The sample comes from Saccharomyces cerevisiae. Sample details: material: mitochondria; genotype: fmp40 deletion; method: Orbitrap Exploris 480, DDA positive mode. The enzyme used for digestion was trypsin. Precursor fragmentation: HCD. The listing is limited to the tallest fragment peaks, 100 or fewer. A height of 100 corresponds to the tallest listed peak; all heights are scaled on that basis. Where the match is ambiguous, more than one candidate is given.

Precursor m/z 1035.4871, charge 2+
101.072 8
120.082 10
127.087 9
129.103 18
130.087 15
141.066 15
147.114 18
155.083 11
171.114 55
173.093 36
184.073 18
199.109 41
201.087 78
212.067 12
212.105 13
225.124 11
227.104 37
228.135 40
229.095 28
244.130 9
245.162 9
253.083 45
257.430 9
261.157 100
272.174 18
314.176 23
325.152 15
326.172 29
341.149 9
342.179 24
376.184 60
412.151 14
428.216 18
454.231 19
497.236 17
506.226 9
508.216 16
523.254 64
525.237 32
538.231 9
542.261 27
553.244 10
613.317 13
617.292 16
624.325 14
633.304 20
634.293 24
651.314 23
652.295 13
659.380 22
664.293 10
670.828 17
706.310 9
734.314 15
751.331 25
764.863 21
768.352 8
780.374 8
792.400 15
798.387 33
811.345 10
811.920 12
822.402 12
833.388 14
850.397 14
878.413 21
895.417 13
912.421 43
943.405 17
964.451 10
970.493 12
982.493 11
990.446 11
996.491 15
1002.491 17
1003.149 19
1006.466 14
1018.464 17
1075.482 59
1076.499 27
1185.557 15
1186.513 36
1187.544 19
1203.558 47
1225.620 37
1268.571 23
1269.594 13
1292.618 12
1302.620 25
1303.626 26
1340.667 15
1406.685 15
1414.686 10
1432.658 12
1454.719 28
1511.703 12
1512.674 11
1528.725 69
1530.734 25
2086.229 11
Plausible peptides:
1) AEINNPEVQYNFQFN[Deamidated]NK	very likely
Modified residues: deamidation on N15; Calculated mass: 2068.9490 Da; Error: +5.1 ppm; Matched intensity: 57%; Source protein: Large ribosomal subunit protein mL38 (MRPL35, Q06678); Location: 108-124; Species: Saccharomyces cerevisiae; Order not fixed by the main ion series: A1-E2, P6-E7
Identified fragments:
101.07	imm Q
120.08	imm F
129.10	y1-H2O
130.09	y1-NH3
147.11	y1
173.09	a2
199.11	internal PE-CO
201.09	b2
212.11	internal NP
227.10	internal PE
228.14	internal IN
229.10	internal NN
244.13	y2-NH3
261.16	y2
314.18	b3
326.17	internal PEV
341.15	internal NPE
342.18	internal INN
376.18	y3
428.22	b4
454.23	internal PEVQ
506.23	y4-NH3
523.25	y4
525.24	b5-NH3
538.23	internal FQFN[Deamidated]
542.26	b5
553.24	internal QYNF
634.29	y5-NH3
651.31	y5
751.33	b7-NH3
764.86	y12++
768.35	b7
798.39	y6
850.40	b8-NH3
912.42	y7
1075.48	y8
1186.51	y9-NH3
1203.56	y9
1302.62	y10
1303.63	y10 isotope
1511.70	y12-NH3
1528.73	y12